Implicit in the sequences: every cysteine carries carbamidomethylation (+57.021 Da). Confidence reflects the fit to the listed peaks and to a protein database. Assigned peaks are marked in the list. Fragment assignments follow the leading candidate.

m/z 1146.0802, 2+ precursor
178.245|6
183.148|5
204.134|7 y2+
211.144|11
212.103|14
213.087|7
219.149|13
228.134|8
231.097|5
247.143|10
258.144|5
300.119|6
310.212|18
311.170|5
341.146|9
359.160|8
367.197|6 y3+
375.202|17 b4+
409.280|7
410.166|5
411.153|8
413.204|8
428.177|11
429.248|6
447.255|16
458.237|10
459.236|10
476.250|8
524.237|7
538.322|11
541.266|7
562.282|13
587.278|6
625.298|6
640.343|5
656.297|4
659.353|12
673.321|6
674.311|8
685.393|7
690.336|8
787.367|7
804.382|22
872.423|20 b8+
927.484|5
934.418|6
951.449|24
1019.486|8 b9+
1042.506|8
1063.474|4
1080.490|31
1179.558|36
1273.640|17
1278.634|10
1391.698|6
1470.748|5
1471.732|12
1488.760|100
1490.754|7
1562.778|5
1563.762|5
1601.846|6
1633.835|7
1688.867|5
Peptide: FGVARPEDFPVGFAAVYTYGK
Confidence: 90%
Mass error: +1.6 ppm
Intensity explained: 8%
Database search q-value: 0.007
Residues the ladder does not order: F1-A4, R5-D8, P10-T18, G20-K21

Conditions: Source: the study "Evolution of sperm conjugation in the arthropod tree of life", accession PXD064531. Experimental condition: organism: Cuerna striata; material: spermatostyles (pooled from several males); extract: SDS-PAGE gel slice, in-gel tryptic digest; fraction: gel slice 4. Proteins were proteolysed with trypsin. Acquisition was done on Orbitrap Fusion Lumos.